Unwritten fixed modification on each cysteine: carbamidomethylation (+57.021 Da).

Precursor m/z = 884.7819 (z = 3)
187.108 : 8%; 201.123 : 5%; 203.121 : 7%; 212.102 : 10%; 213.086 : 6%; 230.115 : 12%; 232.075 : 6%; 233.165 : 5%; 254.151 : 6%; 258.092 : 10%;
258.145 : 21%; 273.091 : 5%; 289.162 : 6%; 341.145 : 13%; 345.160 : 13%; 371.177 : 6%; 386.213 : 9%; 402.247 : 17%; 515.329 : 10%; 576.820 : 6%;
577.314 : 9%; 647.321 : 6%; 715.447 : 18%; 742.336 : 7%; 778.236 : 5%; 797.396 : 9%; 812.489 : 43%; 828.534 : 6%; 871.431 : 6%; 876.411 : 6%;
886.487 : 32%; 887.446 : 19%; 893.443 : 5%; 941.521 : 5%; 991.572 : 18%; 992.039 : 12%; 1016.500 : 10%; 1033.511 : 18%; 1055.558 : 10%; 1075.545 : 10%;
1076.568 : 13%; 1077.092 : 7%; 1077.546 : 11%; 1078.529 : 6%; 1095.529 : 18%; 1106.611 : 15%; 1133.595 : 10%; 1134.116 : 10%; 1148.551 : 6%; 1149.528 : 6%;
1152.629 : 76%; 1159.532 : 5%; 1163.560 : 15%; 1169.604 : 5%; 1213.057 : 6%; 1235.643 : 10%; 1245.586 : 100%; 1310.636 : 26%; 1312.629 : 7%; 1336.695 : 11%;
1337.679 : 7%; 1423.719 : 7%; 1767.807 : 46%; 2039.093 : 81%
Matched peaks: b2 at 187.108; b3 at 258.145; PNE internal at 341.145; PCI internal at 371.177; y11²⁺ at 576.820; y7 at 715.447; y8 at 812.489; y17-NH3²⁺ at 887.446; y9 at 941.521; y10 at 1055.558; y11 at 1152.629
Best candidate: SVAFPCISTGIYGFPNEPAAEIALK
P(correct): 90%
PTMs: only the fixed ones
Monoisotopic mass: 2651.3305 Da
Intensity explained: 24%
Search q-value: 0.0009
From protein: ADP-ribose glycohydrolase MACROD2 isoform X1 (macrod2, A0A8M6Z9J2)
Species: Danio rerio

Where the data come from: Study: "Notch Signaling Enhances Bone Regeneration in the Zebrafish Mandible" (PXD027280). The sample analysed here came from Danio rerio. Experimental condition: material: regenerating mandible tissue. Digestion of the proteins employed trypsin. Instrument: Q Exactive HF. Where isotope peaks gave a fragment's charge, it was converted to its singly charged m/z.